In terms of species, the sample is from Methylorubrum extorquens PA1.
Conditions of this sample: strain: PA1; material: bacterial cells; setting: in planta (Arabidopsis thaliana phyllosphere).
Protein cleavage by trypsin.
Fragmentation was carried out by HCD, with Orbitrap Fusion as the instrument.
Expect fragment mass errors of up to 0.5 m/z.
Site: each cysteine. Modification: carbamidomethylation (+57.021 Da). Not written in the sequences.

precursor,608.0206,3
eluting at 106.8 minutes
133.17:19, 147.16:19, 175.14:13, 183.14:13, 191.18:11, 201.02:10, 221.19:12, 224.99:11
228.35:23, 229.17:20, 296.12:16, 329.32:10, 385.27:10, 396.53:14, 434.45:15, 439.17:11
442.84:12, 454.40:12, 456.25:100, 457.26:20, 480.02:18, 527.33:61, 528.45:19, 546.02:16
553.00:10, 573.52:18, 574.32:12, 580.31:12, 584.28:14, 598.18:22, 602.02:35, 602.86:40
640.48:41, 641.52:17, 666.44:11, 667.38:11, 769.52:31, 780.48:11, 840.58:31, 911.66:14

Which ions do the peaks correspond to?
175.14 y1, 640.48 y6, 769.52 y7, 385.27 y7 2+, 840.58 y8, 228.35 b3, 580.31 b7-H2O, 780.48 b9-H2O, 527.33 y5 or b6, 911.66 y9 or b10, 602.02 p-H2O 3+, 641.52 y6 isotope

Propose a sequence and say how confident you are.
GAVEGLALSLAAELAPAIR
Confidence in the match: almost certain

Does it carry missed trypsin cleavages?
No missed cleavages.

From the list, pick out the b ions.
b3.

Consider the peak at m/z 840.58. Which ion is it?
Ion y8 is the peak at m/z 840.58: the last 8 residues (AELAPAIR), charge 1+.